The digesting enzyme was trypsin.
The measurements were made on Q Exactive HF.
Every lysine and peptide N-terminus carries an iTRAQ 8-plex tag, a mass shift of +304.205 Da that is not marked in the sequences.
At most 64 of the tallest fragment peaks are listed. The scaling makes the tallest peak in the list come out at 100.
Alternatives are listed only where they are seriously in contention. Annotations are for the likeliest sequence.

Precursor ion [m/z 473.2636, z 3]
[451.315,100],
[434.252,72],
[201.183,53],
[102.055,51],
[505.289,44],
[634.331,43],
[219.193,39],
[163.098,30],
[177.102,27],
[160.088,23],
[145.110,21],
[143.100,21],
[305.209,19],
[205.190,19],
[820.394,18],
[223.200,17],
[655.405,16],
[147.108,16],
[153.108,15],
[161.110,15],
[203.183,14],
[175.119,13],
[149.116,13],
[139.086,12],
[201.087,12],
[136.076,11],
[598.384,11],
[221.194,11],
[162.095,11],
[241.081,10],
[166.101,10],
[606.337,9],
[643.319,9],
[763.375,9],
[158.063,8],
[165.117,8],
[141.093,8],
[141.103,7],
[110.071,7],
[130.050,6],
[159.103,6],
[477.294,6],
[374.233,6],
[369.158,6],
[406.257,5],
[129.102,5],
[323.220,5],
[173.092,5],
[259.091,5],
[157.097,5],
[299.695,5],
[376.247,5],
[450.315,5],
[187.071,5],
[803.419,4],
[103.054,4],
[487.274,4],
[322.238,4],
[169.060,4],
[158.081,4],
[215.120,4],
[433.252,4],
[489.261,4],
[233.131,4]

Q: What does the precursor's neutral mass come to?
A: The neutral mass is 1416.769 Da, from (m/z − 1.00728) × 3.

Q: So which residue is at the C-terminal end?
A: That is lysine (K).

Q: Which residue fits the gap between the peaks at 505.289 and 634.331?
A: The distance between the peaks is 129.042, which fits the residue mass of glutamate (E), 129.043.

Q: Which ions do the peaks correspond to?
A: y1 = 451.315; b1 = 434.252; Imm-E = 102.055; b2 = 505.289; b3 = 634.331; cleaved tag = 305.209; b5 = 820.394; y3 = 655.405; y2 = 598.384; a3 = 606.337; b4 = 763.375; a2 = 477.294; a1 = 406.257; y2(2+) = 299.695; b2-H2O = 487.274

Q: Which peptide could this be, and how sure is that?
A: EAEEGFK - 99%

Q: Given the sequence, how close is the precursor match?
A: By calculation the m/z is 473.2643, which means an error of -1.4 ppm.